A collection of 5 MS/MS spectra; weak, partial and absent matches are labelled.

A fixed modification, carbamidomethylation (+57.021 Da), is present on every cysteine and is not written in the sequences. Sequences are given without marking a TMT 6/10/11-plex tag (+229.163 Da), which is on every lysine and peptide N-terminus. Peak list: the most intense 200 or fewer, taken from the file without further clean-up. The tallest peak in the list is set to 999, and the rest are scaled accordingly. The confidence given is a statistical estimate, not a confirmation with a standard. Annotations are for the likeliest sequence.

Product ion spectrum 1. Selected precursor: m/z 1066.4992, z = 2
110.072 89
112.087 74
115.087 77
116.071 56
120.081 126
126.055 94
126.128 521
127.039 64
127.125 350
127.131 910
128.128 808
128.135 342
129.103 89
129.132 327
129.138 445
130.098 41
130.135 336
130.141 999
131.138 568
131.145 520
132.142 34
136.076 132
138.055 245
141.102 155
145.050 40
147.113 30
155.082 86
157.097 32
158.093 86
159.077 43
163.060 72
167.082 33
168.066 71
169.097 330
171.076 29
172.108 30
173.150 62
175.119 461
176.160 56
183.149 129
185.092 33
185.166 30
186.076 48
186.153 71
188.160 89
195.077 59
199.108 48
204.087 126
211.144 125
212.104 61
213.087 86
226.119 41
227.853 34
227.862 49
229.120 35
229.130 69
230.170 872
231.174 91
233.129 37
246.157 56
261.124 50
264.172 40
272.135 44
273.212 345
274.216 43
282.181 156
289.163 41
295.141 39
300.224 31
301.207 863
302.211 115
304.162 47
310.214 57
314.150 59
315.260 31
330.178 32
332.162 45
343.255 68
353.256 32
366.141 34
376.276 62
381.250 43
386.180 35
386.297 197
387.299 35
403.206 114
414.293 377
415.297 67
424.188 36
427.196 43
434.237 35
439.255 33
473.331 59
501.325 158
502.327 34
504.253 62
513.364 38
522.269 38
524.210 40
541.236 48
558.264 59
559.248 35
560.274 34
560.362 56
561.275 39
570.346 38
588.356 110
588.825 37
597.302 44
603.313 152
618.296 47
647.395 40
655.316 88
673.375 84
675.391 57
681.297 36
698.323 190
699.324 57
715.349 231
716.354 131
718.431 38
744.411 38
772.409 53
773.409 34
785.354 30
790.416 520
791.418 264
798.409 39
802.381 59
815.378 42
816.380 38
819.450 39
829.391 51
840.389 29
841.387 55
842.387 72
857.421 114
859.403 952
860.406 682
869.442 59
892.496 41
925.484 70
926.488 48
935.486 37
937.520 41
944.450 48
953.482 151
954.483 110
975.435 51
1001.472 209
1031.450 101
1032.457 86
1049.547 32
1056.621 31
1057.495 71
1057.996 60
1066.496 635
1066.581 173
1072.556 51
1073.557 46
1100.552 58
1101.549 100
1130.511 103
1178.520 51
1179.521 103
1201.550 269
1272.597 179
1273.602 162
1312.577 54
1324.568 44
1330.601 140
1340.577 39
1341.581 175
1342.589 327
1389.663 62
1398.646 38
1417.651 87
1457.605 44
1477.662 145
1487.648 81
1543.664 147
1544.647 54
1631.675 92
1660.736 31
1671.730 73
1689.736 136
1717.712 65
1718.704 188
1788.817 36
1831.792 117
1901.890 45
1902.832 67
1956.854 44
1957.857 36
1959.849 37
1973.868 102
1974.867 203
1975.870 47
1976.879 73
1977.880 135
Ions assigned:
* 175.12 = y1 +R
* 289.16 = y2 +N
* 403.21 = y4 +GG
* 504.25 = y5 +T
* 561.28 = y6 +G
* 618.30 = y7 +G
* 715.35 = y8 +P
* 802.38 = y9 +S
* 859.40 = y10 +G
* 1031.45 = y12 +GD
* 1178.52 = y13 +F
* 1341.58 = y14 +Y
* 1717.71 = y18
* 301.21 = b1 +A
* 414.29 = b2 +I
* 501.33 = b3 +S
* 588.36 = b4 +S
* 675.39 = b5 +S
* 790.42 = b6 +D
* 953.48 = b7 +Y
* 1100.55 = b8 +F
* 1272.60 = b10 +GD
* 158.09 = y1-NH3
* 272.14 = y2-NH3
* 386.18 = y4-NH3
* 698.32 = y8-NH3
* 785.35 = y9-NH3
* 841.39 = y10-H2O
* 1324.57 = y14-NH3
* 570.35 = b4-H2O
* 772.41 = b6-H2O
* 1398.65 = b12-H2O
* 273.21 = a1
* 386.30 = a2
* 473.33 = a3
* 560.36 = a4
* 647.40 = a5
* 925.48 = a7
* 1072.56 = a8
* 1057.50 = parent-NH3 2+
* 155.08 = internal PG
* 157.10 = internal SP-CO
* 159.08 = internal GT
* 167.08 = internal SP-H2O
* 185.09 = internal SP
* 212.10 = internal PGG
* 427.20 = internal PGGTGG
* 112.09 = Imm-R-NH3
* 120.08 = Imm-F
* 136.08 = Imm-Y
* 230.17 = whole tag
* 126.13 = reporter
* 127.13 = reporter
* 127.13 = reporter
* 128.13 = reporter
* 128.14 = reporter
* 129.13 = reporter
* 129.14 = reporter
* 130.14 = reporter
* 130.14 = reporter
* 131.14 = reporter
* 131.15 = reporter
* 132.14 = reporter 13C
* 231.17 = whole tag 13C
* 274.22 = a1 13C
* 302.21 = b1 13C
* 387.30 = a2 13C
* 415.30 = b2 13C
* 502.33 = b3 13C
* 699.32 = y8-NH3 13C
* 716.35 = y8 13C
* 773.41 = b6-H2O 13C
* 791.42 = b6 13C
* 842.39 = y10-H2O 13C
* 860.41 = y10 13C
* 926.49 = a7 13C
* 954.48 = b7 13C
* 1032.46 = y12 13C
* 1058.00 = parent-NH3 2+ 13C
* 1073.56 = a8 13C
* 1101.55 = b8 13C
* 1179.52 = y13 13C
* 1273.60 = b10 13C
* 1342.59 = y14 13C
* 1718.70 = y18 13C
Peptide matches:
#1 AISSSDYFGDGSPGGTGGNR isolated at M+1, probability 99%

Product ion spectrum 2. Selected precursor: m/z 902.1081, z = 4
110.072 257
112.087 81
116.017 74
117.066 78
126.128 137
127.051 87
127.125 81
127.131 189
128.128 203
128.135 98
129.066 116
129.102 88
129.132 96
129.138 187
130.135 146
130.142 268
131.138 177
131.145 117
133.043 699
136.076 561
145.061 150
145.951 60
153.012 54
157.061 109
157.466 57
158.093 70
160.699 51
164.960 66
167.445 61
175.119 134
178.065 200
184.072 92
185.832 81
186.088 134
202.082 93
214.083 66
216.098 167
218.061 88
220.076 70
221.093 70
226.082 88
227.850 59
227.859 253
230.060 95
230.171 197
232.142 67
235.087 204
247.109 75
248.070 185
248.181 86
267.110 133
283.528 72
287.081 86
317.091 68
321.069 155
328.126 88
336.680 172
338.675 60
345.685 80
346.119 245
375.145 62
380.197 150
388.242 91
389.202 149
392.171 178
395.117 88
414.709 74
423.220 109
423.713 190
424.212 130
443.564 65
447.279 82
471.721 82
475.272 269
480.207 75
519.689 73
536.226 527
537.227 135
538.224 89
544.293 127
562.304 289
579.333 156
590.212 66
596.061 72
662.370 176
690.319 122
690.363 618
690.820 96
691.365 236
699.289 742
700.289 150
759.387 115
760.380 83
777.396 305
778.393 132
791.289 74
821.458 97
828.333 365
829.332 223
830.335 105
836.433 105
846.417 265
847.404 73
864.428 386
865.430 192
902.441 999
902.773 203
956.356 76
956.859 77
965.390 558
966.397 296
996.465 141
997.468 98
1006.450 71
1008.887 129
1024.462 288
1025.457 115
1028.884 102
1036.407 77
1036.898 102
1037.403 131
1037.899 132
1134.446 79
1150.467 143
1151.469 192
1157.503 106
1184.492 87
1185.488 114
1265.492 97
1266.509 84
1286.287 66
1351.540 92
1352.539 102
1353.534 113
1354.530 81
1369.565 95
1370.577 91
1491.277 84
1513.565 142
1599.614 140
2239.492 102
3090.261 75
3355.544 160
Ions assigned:
* 175.12 = y1 +R
* 232.14 = y2 +G
* 392.17 = y3 +C
* 536.23 = y5 +GS
* 699.29 = y6 +Y
* 828.33 = y7 +E
* 965.39 = y8 +H
* 1150.47 = y10 +GQ
* 1265.49 = y11 +N[Deamidated]
* 1352.54 = y12 +S
* 388.24 = b2 +TG
* 475.27 = b3 +S
* 562.30 = b4 +S
* 690.36 = b5 +Q
* 777.40 = b6 +S
* 864.43 = b7 +S
* 1024.46 = b8 +C
* 1184.49 = b9 +C
* 1369.57 = b11 +GQ
* 158.09 = y1-NH3
* 375.15 = y3-NH3
* 538.22 = y9-H2O 2+
* 791.29 = y14-H2O 2+
* 956.36 = y18-NH3 2+
* 544.29 = b4-H2O
* 759.39 = b6-H2O
* 846.42 = b7-H2O
* 847.40 = b7-NH3
* 1006.45 = b8-H2O
* 447.28 = a3
* 662.37 = a5
* 836.43 = a7
* 996.47 = a8
* 117.07 = internal GS-CO
* 127.05 = internal GS-H2O
* 145.06 = internal GS
* 184.07 = internal GSG-H2O
* 186.09 = internal GQ
* 202.08 = internal GSG
* 216.10 = internal SQ
* 218.06 = internal CG
* 220.08 = internal SC-CO
* 221.09 = internal YG
* 230.06 = internal SC-H2O
* 248.07 = internal SC
* 267.11 = internal HE
* 321.07 = internal CC
* 346.12 = internal CGQ
* 110.07 = Imm-H
* 112.09 = Imm-R-NH3
* 133.04 = Imm-C(cam)
* 136.08 = Imm-Y
* 230.17 = whole tag
* 126.13 = reporter
* 127.13 = reporter
* 127.13 = reporter
* 128.13 = reporter
* 128.14 = reporter
* 129.13 = reporter
* 129.14 = reporter
* 130.14 = reporter
* 130.14 = reporter
* 131.14 = reporter
* 131.15 = reporter
* 537.23 = y5 13C
* 691.37 = b5 13C
* 700.29 = y6 13C
* 778.39 = b6 13C
* 829.33 = y7 13C
* 830.34 = y7 13C2
* 865.43 = b7 13C
* 956.86 = y18-NH3 2+ 13C
* 966.40 = y8 13C
* 997.47 = a8 13C
* 1025.46 = b8 13C
* 1151.47 = y10 13C
* 1185.49 = b9 13C
* 1353.53 = y12 13C
* 1354.53 = y12 13C2
* 1370.58 = b11 13C
Peptide matches:
#1 TGSSQSSCCGQYGSGGSQSCSN[Deamidated]GQHEYGSCGR isolated at M+1, probability 80%
#2 TGSSQSSCCGQYGSGGSQSCSNGQ[Deamidated]HEYGSCGR isolated at M+1, probability 5%

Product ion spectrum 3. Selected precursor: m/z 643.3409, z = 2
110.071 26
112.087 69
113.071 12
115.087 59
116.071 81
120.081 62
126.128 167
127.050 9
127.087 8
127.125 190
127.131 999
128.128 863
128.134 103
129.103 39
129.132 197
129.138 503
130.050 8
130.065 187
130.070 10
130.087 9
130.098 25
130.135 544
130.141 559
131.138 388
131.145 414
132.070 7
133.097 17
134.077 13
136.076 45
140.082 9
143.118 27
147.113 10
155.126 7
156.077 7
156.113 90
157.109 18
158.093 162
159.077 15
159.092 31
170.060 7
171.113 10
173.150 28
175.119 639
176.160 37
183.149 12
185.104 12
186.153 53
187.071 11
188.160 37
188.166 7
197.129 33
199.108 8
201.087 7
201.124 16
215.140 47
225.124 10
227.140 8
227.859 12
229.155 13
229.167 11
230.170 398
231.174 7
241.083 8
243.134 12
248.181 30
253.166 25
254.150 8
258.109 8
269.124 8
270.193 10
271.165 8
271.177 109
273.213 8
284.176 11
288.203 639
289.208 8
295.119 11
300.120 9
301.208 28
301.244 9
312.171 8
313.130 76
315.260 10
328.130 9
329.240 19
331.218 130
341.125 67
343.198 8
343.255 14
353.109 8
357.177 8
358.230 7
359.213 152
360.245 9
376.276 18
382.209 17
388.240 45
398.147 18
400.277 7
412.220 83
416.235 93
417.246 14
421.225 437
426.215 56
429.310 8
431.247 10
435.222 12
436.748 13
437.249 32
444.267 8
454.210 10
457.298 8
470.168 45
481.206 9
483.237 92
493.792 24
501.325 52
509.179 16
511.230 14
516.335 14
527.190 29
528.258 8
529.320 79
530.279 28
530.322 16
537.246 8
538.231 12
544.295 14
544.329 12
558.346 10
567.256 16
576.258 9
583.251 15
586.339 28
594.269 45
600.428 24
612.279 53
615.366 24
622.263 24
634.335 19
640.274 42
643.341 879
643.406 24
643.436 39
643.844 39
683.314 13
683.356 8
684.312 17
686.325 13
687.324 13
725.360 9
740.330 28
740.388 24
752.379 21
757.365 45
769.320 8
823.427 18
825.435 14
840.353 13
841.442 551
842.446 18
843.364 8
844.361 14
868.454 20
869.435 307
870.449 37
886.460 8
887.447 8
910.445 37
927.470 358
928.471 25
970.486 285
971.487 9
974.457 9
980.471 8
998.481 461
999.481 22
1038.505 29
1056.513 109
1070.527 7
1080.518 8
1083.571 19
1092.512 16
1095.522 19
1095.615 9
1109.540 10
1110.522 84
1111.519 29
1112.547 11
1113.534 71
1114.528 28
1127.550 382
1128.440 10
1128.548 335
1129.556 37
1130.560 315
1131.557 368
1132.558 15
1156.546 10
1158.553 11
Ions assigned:
* 175.12 = y1 +R
* 288.20 = y2 +I
* 417.25 = y3 +E
* 757.37 = y6 +D[Dehydrated]GW
* 870.45 = y7 +I
* 927.47 = y8 +G
* 359.21 = b1 +E
* 416.24 = b2 +G
* 529.32 = b3 +I
* 683.36 = b5 +D[Dehydrated]G
* 869.44 = b6 +W
* 998.48 = b7 +E
* 157.11 = y1-H2O
* 158.09 = y1-NH3
* 270.19 = y2-H2O
* 271.18 = y2-NH3
* 740.33 = y6-NH3
* 910.45 = y8-NH3
* 980.47 = b7-H2O
* 331.22 = a1
* 388.24 = a2
* 501.33 = a3
* 841.44 = a6
* 970.49 = a7
* 634.34 = parent-H2O 2+
* 643.34 = parent 2+
* 143.12 = internal GI-CO
* 171.11 = internal GI
* 215.14 = internal EI-CO
* 225.12 = internal EI-H2O
* 243.13 = internal EI
* 341.13 = internal D[Dehydrated]GW
* 454.21 = internal ID[Dehydrated]GW
* 470.17 = internal D[Dehydrated]GWE
* 112.09 = Imm-R-NH3
* 159.09 = Imm-W
* 230.17 = whole tag
* 126.13 = reporter
* 127.13 = reporter
* 127.13 = reporter
* 128.13 = reporter
* 128.13 = reporter
* 129.13 = reporter
* 129.14 = reporter
* 130.14 = reporter
* 130.14 = reporter
* 131.14 = reporter
* 131.15 = reporter
* 231.17 = whole tag 13C
* 289.21 = y2 13C
* 530.32 = b3 13C
* 643.84 = parent 2+ 13C
* 842.45 = a6 13C
* 928.47 = y8 13C
* 971.49 = a7 13C
* 999.48 = b7 13C
Peptide matches:
#1 EGID[Dehydrated]GWEIR, probability 85%

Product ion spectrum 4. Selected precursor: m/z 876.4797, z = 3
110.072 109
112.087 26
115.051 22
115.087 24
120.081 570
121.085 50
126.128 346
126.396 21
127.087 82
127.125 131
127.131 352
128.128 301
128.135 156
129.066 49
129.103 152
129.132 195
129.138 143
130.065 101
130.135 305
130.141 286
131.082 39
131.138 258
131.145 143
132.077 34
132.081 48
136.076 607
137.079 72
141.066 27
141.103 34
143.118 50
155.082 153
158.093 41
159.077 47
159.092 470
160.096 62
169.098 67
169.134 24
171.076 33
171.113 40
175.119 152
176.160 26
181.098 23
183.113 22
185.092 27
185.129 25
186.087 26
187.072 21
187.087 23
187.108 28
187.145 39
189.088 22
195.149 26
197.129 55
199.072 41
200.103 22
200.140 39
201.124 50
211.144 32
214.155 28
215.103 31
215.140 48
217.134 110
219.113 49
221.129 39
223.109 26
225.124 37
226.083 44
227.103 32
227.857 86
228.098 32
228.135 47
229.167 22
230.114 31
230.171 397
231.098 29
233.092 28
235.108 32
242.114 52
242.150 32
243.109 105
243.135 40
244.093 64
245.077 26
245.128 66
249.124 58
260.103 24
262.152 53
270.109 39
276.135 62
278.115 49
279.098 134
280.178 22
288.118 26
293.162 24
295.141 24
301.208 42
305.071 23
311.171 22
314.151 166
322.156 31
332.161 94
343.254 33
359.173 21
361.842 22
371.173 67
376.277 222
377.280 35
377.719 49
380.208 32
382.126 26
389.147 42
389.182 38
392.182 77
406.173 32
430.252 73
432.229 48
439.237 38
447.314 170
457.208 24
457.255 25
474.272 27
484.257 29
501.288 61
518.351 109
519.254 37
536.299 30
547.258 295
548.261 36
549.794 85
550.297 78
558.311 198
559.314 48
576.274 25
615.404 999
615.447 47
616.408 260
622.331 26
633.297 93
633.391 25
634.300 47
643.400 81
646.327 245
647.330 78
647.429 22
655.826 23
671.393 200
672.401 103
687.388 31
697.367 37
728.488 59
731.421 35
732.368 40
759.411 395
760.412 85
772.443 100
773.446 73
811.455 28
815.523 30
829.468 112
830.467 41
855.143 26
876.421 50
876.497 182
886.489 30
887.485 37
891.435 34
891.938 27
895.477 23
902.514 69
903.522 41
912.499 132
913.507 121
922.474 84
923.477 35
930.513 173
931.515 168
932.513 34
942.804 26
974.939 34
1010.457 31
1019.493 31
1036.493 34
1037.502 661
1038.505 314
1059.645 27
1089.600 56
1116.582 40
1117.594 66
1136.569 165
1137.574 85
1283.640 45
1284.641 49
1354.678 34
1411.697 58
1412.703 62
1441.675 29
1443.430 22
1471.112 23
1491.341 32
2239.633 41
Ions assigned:
* 376.28 = y1 +K
* 447.31 = y2 +A
* 518.35 = y3 +A
* 615.40 = y4 +P
* 728.49 = y5 +I
* 815.52 = y6 +S
* 1059.65 = y8 +PF
* 432.23 = b2 +SD
* 547.26 = b3 +D
* 646.33 = b4 +V
* 759.41 = b5 +L
* 922.47 = b6 +Y
* 1037.50 = b7 +D
* 1136.57 = b8 +V
* 1283.64 = b9 +F
* 1354.68 = b10 +A
* 1411.70 = b11 +G
* 1089.60 = y19-NH3 2+
* 1019.49 = b7-H2O
* 731.42 = a5
* 127.09 = internal GP-CO
* 129.07 = internal AG
* 141.10 = internal PA-CO
* 155.08 = internal GP
* 169.10 = internal PA
* 183.11 = internal SI-H2O
* 187.11 = internal DV-CO
* 201.12 = internal SI
* 211.14 = internal IP
* 215.10 = internal DV
* 217.13 = internal PF-CO
* 219.11 = internal FA
* 228.14 = internal AGV
* 235.11 = internal FS
* 245.13 = internal PF
* 276.14 = internal FAG
* 279.10 = internal YD
* 311.17 = internal GVGP
* 314.15 = internal PFS-H2O
* 332.16 = internal PFS
* 389.18 = internal GPFS
* 392.18 = internal LYD
* 120.08 = Imm-F
* 136.08 = Imm-Y
* 230.17 = whole tag
* 126.13 = reporter
* 127.13 = reporter
* 127.13 = reporter
* 128.13 = reporter
* 128.14 = reporter
* 129.13 = reporter
* 129.14 = reporter
* 130.14 = reporter
* 130.14 = reporter
* 131.14 = reporter
* 131.15 = reporter
* 121.09 = Imm-F 13C
* 137.08 = Imm-Y 13C
* 377.28 = y1 13C
* 548.26 = b3 13C
* 616.41 = y4 13C
* 647.33 = b4 13C
* 760.41 = b5 13C
* 923.48 = b6 13C
* 1038.51 = b7 13C
* 1137.57 = b8 13C
* 1284.64 = b9 13C
* 1412.70 = b11 13C
Peptide matches:
#1 SDDVLYDVFAGVGPFSIPAAK isolated at M+1, probability 99%

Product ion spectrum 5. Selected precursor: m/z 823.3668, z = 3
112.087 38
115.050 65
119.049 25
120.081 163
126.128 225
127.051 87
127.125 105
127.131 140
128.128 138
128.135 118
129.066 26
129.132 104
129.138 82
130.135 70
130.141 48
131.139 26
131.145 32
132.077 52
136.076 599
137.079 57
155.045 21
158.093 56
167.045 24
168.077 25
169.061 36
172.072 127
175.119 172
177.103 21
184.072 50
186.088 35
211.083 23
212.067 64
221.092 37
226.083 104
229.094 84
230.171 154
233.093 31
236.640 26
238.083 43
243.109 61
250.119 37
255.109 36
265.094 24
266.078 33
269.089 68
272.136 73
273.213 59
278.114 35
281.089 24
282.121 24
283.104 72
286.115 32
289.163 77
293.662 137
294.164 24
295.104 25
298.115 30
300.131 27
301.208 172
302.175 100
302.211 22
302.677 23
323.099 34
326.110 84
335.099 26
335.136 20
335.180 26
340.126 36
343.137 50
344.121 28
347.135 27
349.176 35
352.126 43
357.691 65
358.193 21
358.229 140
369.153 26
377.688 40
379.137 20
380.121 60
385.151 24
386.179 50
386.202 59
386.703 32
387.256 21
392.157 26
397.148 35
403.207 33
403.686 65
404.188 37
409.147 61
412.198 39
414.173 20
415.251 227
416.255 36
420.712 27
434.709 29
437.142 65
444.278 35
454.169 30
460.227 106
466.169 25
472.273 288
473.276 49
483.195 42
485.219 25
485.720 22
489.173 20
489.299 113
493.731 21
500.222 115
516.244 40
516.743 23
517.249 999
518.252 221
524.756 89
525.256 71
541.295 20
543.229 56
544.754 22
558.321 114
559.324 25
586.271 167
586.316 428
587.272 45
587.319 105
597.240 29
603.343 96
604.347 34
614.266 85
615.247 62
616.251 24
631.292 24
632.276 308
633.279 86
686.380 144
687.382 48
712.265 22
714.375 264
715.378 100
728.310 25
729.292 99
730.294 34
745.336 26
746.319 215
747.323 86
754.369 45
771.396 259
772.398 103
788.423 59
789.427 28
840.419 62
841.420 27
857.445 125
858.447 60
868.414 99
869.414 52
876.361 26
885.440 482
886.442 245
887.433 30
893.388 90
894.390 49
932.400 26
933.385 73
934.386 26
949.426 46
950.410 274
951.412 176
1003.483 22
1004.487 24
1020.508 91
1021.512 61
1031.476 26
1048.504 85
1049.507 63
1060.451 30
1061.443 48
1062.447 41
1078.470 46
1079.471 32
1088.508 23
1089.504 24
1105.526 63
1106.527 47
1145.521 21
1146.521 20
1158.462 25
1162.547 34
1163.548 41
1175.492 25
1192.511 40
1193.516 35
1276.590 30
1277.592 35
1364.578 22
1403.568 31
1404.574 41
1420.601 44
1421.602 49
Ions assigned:
* 175.12 = y1 +R
* 289.16 = y2 +N
* 403.21 = y3 +N
* 460.23 = y4 +G
* 517.25 = y5 +G
* 632.28 = y6 +N[Deamidated]
* 746.32 = y7 +N
* 893.39 = y8 +F
* 950.41 = y9 +G
* 1078.47 = y10 +Q
* 1192.51 = y11 +N
* 1420.60 = y14 +GGN
* 301.21 = b1 +A
* 358.23 = b2 +G
* 415.25 = b3 +G
* 472.27 = b4 +G
* 586.32 = b5 +N
* 714.38 = b6 +Q
* 771.40 = b7 +G
* 885.44 = b8 +N
* 1048.50 = b9 +Y
* 1105.53 = b10 +G
* 1162.55 = b11 +G
* 1276.59 = b12 +N
* 158.09 = y1-NH3
* 272.14 = y2-NH3
* 386.18 = y3-NH3
* 500.22 = y5-NH3
* 615.25 = y6-NH3
* 729.29 = y7-NH3
* 876.36 = y8-NH3
* 933.39 = y9-NH3
* 1061.44 = y10-NH3
* 1175.49 = y11-NH3
* 1403.57 = y14-NH3
* 754.37 = b7-NH3
* 868.41 = b8-NH3
* 1031.48 = b9-NH3
* 1088.51 = b10-NH3
* 1145.52 = b11-NH3
* 273.21 = a1
* 387.26 = a3
* 444.28 = a4
* 558.32 = a5
* 686.38 = a6
* 857.45 = a8
* 1020.51 = a9
* 115.05 = internal GG
* 172.07 = internal GN
* 186.09 = internal QG
* 221.09 = internal YG
* 229.09 = internal NN
* 243.11 = internal NQ
* 250.12 = internal NY-CO
* 278.11 = internal NY
* 286.12 = internal GNN
* 300.13 = internal GNQ
* 335.14 = internal GNY
* 343.14 = internal GGNN
* 344.12 = internal NN[Deamidated]GG
* 392.16 = internal GNYG
* 414.17 = internal NQGN
* 112.09 = Imm-R-NH3
* 120.08 = Imm-F
* 136.08 = Imm-Y
* 230.17 = whole tag
* 126.13 = reporter
* 127.13 = reporter
* 127.13 = reporter
* 128.13 = reporter
* 128.14 = reporter
* 129.13 = reporter
* 129.14 = reporter
* 130.14 = reporter
* 130.14 = reporter
* 131.14 = reporter
* 131.15 = reporter
* 137.08 = Imm-Y 13C
* 302.21 = b1 13C
* 416.26 = b3 13C
* 473.28 = b4 13C
* 518.25 = y5 13C
* 559.32 = a5 13C
* 587.32 = b5 13C
* 616.25 = y6-NH3 13C
* 633.28 = y6 13C
* 687.38 = a6 13C
* 715.38 = b6 13C
* 730.29 = y7-NH3 13C
* 747.32 = y7 13C
* 772.40 = b7 13C
* 858.45 = a8 13C
* 869.41 = b8-NH3 13C
* 886.44 = b8 13C
* 894.39 = y8 13C
* 934.39 = y9-NH3 13C
* 951.41 = y9 13C
* 1021.51 = a9 13C
* 1049.51 = b9 13C
* 1062.45 = y10-NH3 13C
* 1079.47 = y10 13C
* 1089.50 = b10-NH3 13C
* 1106.53 = b10 13C
* 1146.52 = b11-NH3 13C
* 1163.55 = b11 13C
* 1193.52 = y11 13C
* 1277.59 = b12 13C
* 1404.57 = y14-NH3 13C
* 1421.60 = y14 13C
Peptide matches:
#1 AGGGNQGNYGGNNQGFNN[Deamidated]GGNNR, probability 99%

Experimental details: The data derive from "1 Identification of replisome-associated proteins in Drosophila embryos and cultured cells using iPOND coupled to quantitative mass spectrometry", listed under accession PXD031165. The biological material was derived from Drosophila melanogaster. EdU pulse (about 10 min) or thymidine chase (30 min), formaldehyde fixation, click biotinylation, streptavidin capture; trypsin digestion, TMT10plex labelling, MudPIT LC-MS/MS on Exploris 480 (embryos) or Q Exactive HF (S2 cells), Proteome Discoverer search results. Experimental condition: extract: iPOND streptavidin pull-down of EdU-labelled nascent chromatin; multiplexed conditions: EdU pulse and thymidine chase replicates. Proteolytic enzyme: trypsin. Acquired with HCD fragmentation.